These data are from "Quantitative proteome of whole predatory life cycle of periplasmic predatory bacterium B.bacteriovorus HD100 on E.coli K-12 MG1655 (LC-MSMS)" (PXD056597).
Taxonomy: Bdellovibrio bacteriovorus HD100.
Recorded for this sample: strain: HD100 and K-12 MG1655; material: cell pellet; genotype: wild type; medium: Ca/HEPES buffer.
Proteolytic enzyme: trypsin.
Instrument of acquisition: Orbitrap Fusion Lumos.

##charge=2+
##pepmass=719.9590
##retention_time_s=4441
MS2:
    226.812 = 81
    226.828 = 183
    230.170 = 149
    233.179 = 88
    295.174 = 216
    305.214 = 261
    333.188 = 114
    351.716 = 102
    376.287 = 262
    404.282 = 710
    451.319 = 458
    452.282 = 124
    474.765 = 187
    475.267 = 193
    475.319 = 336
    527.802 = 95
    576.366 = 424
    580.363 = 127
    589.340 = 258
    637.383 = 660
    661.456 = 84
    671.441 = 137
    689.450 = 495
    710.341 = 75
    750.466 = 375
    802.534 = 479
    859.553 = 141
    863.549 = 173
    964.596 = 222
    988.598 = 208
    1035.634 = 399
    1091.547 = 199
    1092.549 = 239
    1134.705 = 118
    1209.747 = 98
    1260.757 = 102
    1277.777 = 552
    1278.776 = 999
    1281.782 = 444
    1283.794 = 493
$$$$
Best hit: [TMTpro]-VATLLGEK[TMTpro]
Reliability: very high, 99%
Formula: C53[13C]14H117N11[15N]4O18; Precursor mass error: -1.2 ppm; From protein: Soluble lytic murein transglycosylase (Bd2711, Q6MJQ8); Protein positions: 664-671; Precursor neutral mass: 1437.903 Da; Residues whose order the peaks leave open: none
Ion assignments:
b1: 404.282
y3: 637.383
b4: 689.450
b5: 802.534
y1: 451.319
b3: 576.366
y7: 1035.634
y4: 750.466
b2: 475.319
a1: 376.287
cleaved tag: 305.214
y6: 964.596
b7: 988.598
y5: 863.549
b6: 859.553
b4-H2O: 671.441
y2: 580.363
a4: 661.456